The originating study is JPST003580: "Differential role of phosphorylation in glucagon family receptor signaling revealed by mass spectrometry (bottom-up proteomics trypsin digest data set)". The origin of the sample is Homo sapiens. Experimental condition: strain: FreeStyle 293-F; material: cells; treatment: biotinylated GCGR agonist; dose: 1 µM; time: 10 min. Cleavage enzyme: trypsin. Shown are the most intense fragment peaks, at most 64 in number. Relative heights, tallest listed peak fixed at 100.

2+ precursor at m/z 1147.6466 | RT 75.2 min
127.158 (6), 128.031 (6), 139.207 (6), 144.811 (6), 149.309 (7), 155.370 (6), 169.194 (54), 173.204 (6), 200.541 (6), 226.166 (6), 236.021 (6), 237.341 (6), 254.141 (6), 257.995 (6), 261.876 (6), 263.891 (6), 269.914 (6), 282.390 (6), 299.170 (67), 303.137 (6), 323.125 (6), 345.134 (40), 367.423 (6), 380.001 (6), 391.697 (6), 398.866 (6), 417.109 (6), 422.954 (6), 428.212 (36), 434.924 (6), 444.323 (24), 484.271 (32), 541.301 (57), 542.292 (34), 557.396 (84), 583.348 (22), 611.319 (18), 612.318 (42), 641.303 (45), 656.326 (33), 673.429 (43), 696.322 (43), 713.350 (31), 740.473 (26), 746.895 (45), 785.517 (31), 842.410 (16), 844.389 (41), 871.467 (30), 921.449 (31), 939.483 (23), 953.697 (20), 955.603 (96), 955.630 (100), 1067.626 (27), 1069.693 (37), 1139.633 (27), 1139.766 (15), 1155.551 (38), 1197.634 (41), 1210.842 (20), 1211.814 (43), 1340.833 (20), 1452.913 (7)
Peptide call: (+57.02)-LQELDGELEAALGLLDIILAK (confidence 75%)
Fragment assignments: 299.170 is b2 | 428.212 is b3 | 444.323 is y4 | 541.301 is b4 | 557.396 is y5 | 656.326 is b5 | 696.322 is b6-NH3 | 713.350 is b6 | 785.517 is y7 | 955.630 is y9 | 1155.551 is b10 | 1452.913 is y14